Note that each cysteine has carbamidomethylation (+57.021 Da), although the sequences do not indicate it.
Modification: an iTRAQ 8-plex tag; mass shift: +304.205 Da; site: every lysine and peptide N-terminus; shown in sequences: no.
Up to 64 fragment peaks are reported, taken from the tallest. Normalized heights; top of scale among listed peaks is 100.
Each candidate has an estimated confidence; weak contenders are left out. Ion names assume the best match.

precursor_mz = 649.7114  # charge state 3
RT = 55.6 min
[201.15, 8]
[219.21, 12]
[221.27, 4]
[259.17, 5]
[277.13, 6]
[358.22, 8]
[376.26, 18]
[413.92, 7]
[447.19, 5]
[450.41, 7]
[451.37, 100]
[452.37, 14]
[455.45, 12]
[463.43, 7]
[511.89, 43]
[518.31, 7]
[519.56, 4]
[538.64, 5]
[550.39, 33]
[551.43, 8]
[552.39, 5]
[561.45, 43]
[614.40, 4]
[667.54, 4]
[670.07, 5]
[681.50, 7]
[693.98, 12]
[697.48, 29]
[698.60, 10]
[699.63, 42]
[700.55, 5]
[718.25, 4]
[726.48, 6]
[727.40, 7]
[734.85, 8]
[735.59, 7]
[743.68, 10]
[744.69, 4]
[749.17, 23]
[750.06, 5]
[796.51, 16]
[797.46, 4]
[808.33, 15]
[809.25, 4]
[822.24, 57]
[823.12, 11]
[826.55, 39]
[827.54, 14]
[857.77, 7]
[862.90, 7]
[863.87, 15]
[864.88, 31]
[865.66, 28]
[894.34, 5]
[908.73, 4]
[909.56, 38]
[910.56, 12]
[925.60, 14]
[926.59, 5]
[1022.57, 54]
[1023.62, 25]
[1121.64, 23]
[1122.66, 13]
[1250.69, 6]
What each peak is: 451.37 y1+, 550.39 y2+, 697.48 y3+, 826.55 y4+, 413.92 y4++, 925.60 y5+, 463.43 y5++, 376.26 b1+, 518.31 b3+, 681.50 b4+, 796.51 b5+, 909.56 b6+, 455.45 b6++, 1022.57 b7+, 511.89 b7++, 1121.64 b8+, 561.45 b8++, 1250.69 b9+, 699.63 b10++, 749.17 b11++, 452.37 y1+ M+1, 551.43 y2+ M+1, 698.60 y3+ M+1, 797.46 b5+ M+1, 827.54 y4+ M+1, 910.56 b6+ M+1, 926.59 y5+ M+1, 1023.62 b7+ M+1, 1122.66 b8+ M+1
Assignment: AAAYDLLVEM[Oxidation]VK [90%]
Modified residues: oxidation on M10
Error: +5.9 ppm
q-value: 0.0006
Protein: Ubiquitin carboxyl-terminal hydrolase 34 (Usp34, A0A8I5ZVK3)
Residues: 1883-1894
Measured neutral mass: 1946.112 Da
Order not fixed by the main ion series: none

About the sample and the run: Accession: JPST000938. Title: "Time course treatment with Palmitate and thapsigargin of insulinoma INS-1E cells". The biological material was derived from Rattus rattus. Conditions of this sample: material: INS-1E insulinoma cells; strain: INS-1E. Proteolytic enzyme: trypsin. The peptide ions were fragmented by CID; the mass spectrometer was LTQ Orbitrap Velos. Expect fragment mass errors of up to 0.5 m/z.